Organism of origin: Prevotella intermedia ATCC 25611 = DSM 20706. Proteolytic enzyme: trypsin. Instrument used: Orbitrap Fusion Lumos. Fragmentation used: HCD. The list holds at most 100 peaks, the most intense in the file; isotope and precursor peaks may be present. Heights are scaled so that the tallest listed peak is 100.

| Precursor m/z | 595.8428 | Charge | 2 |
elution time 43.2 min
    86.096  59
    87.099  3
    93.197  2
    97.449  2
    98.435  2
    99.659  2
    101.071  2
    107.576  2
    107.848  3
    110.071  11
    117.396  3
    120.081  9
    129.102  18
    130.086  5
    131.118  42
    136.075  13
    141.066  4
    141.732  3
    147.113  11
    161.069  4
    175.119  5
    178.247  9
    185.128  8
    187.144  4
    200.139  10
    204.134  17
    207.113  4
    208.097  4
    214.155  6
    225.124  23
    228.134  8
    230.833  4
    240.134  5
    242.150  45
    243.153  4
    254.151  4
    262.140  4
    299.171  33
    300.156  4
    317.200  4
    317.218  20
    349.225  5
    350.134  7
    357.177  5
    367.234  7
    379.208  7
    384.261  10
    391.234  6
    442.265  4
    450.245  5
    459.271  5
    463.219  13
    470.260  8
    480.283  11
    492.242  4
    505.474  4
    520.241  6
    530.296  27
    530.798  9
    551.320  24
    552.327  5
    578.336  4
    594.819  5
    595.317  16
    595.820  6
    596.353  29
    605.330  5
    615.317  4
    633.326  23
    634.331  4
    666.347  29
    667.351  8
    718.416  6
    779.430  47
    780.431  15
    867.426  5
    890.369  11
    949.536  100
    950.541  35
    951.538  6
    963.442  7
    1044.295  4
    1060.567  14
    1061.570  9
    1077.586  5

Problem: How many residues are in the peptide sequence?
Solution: Length: 11 residues.

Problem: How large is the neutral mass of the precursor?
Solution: 1189.671 Da, calculated as (m/z − 1.00728) × 2.

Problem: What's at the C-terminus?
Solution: The residue is lysine (K).

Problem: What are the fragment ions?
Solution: y1 +K 147.113, y2 +G 204.134, y3 +L 317.218, y4 +Y 480.283, y5 +A 551.320, y6 +D 666.347, y7 +I 779.430, y9 +GI 949.536, y10 +Q 1077.586, b2 +LQ 242.150, b3 +G 299.171, y1-H2O 129.102, y1-NH3 130.086, y10-NH3 1060.567, y10-H2O^2+ 530.296, b2-NH3 225.124, a2 214.155, internal IDA 300.156, internal DAY 350.134, internal IDAY 463.219, imm(L/I) 86.096, imm(Q) 101.071, imm(Y) 136.075, imm(L/I) isotope 87.099, b2 isotope 243.153, y10-H2O^2+ isotope 530.798, y5 isotope 552.327, y6 isotope 667.351, y7 isotope 780.431, y9 isotope 950.541, y9 2nd isotope 951.538, y10-NH3 isotope 1061.570

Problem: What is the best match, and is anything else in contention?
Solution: LQGIIDAYLGK (99%)

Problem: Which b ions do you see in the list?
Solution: b2 and b3.

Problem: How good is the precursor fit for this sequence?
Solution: Against the calculated m/z of 595.8426, the error is +0.3 ppm.

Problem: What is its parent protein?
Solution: Aminopeptidase (CTM62_00280, A0A2D3L420), residues 171 to 181; it is shared, with other genes numbering 5.

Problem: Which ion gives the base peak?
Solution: The peak at m/z 949.536 is the ion y9, which here means the last 9 residues (GIIDAYLGK), charge 1+.